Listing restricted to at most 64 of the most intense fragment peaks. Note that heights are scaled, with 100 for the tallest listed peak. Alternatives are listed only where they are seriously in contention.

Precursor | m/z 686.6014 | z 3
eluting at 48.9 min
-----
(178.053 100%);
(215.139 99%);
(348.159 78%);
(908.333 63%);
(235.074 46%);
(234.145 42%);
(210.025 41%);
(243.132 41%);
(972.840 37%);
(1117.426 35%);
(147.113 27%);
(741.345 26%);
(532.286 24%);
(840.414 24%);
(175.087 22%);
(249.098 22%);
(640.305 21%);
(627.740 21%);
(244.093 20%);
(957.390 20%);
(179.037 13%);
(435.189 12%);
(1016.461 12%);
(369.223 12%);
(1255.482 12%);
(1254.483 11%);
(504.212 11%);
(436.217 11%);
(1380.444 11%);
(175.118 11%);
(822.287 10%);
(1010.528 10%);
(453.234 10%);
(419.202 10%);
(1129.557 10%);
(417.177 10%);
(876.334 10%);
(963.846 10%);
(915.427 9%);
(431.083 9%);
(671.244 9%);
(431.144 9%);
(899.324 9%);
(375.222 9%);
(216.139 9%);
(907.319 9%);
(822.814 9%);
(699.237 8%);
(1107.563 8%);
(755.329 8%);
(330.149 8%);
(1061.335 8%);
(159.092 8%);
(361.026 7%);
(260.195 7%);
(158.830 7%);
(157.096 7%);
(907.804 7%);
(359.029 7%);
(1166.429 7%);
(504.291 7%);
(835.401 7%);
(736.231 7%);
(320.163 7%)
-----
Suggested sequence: IEGDEEMHC(+57.02)SDDGFW(+15.99)SK, 0.90
Modifications: carbamidomethylation on C9 and oxidation on W15
Error: +2.2 ppm
Explained intensity: 39%
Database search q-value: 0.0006
Source protein: Complement factor H (CFH, P08603)
Neutral mass: 2056.782 Da
Peaks accounted for: 147.113 y(1); 159.092 W immonium; 215.139 a(2); 234.145 y(2); 243.132 b(2); 436.217 y(3); 627.740 y(10)^2+; 640.305 y(5); 755.329 y(6); 899.324 y(15)-H2O^2+; 908.333 y(15)^2+; 957.390 y(8); 963.846 y(16)-H2O^2+; 972.840 y(16)^2+; 1117.426 y(9); 1254.483 y(10); 1255.482 y(10) iso1

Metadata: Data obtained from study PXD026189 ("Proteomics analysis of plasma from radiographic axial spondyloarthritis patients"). Derived from Homo sapiens. The sample: material: depleted plasma; treatment: adalimumab; clinical group: axial spondyloarthritis, non-responder. Enzymatic digestion was performed using trypsin. Data were collected on Q Exactive HF.